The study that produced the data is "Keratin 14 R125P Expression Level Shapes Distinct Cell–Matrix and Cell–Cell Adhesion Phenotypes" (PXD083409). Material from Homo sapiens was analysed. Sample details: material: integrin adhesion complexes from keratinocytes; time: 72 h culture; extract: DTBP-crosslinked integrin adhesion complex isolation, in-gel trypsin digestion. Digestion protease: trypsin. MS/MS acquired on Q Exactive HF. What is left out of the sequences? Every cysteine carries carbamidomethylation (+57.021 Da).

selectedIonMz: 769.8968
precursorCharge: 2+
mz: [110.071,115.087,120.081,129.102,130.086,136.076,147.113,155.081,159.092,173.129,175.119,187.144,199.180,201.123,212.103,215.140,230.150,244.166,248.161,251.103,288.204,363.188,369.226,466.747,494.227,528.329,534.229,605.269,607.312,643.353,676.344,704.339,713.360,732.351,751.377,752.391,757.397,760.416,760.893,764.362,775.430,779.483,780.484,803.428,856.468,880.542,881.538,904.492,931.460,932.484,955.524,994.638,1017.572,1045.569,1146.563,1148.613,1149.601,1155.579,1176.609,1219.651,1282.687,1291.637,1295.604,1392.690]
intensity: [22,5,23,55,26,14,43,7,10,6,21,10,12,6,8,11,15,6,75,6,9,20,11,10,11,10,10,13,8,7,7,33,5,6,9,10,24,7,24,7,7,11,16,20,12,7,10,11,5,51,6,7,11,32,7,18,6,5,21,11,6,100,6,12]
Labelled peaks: 147.113 = y1, 248.161 = y2, 363.188 = y3, 494.227 = y4, 607.312 = y5, 713.360 = y11 2+, 932.484 = b7, 466.747 = b7 2+, 1045.569 = b8, 1176.609 = b9, 1291.637 = b10, 1392.690 = b11, 129.102 = y1-H2O, 130.086 = y1-NH3, 230.150 = y2-H2O, 1295.604 = y10-NH3, 199.180 = a2, 904.492 = a7, 1017.572 = a8, 1148.613 = a9, 760.893 = parent-H2O 2+, 136.076 = imm. Y
ID: LLREYQELMN(+0.98)TK
Confidence: high, 99%
Lower-ranked matches: none in contention
Modifications: deamidation on N10; Formula: C67H111N17O22S; Monoisotopic mass: 1537.7810 Da; Error: -1.3 ppm; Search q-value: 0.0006; Protein: Keratin, type II cytoskeletal 5 (KRT5, P13647); Residues: 449-460; Protein's organism: Homo sapiens